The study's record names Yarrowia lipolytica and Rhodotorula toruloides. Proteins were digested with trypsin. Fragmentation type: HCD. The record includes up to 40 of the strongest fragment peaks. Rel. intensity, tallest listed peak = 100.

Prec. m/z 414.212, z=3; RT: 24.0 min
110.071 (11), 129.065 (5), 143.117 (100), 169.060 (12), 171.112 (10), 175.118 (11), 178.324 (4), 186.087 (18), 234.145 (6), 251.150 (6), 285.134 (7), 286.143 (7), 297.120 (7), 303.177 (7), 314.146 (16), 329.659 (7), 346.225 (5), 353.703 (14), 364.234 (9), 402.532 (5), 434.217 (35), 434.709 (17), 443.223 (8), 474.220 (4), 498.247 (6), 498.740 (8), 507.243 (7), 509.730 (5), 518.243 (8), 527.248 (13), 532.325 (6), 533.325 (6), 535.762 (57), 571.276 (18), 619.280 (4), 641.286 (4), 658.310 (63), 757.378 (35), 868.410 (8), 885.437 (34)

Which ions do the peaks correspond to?
143.117,a2
658.310,y5
535.762,y9++
434.217,y3
757.378,y6
885.437,y7
571.276,y4
186.087,internal-GQ
434.709,y7-NH3++
314.146,internal-GQQ
527.248,y9-NH3++
110.071,Imm-H
175.118,y1
171.112,b2
868.410,y7-NH3
498.740,y8-NH3++
443.223,y7++
286.143,y4++
303.177,y2
329.659,y5++
498.247,y8-H2O++
641.286,y5-NH3

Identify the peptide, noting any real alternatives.
GIGQQVSHMQR (99%)

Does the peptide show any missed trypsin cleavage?
None present.

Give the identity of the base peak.
The ion a2 accounts for m/z 143.117: the first 2 residues (GI), charge 1+, minus CO.